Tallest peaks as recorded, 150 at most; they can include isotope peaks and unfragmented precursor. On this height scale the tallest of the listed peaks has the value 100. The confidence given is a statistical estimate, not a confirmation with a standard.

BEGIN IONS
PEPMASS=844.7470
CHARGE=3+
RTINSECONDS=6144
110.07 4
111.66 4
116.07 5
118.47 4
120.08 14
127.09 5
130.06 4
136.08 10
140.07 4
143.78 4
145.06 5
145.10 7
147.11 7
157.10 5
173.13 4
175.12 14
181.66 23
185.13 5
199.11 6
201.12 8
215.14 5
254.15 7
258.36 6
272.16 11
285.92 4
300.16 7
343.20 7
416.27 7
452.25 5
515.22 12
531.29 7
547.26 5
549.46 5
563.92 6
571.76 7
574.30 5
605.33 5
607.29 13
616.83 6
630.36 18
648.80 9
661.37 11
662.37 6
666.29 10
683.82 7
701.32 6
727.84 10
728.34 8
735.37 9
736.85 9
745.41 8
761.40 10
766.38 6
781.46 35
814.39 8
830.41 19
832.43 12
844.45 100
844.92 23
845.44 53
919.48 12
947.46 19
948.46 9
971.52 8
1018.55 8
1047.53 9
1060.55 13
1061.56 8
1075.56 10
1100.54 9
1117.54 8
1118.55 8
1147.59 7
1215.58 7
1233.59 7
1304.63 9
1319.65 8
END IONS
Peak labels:
175.12 → y1
416.27 → y4
531.29 → y5
630.36 → y6
761.40 → y7
832.43 → y8
947.46 → y9
1060.55 → y10
1319.65 → y13
300.16 → b3
666.29 → b7
515.22 → b10^2
571.76 → b11^2
607.29 → b12^2
701.32 → b14^2
736.85 → b15^2
648.80 → b13-18^2
727.84 → b15-18^2
272.16 → a3
110.07 → imm H
728.34 → b15-18^2 isotope
948.46 → y9 isotope
1061.56 → y10 isotope
Sequence: AEVGGHDPHELATSALDAMVDAAVR
Posterior probability: 0.99
PTMs: none
Molecular formula: C106H170N32O38S
Calculated mass: 2531.2075 Da
Precursor error: +4.6 ppm
Intensity explained: 29%
Species: Mycobacterium tuberculosis
Measured neutral mass: 2531.219 Da

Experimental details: The sample under study is from Mycobacterium tuberculosis H37Rv. The peptides come from proteins digested with trypsin. Recorded on Orbitrap Eclipse.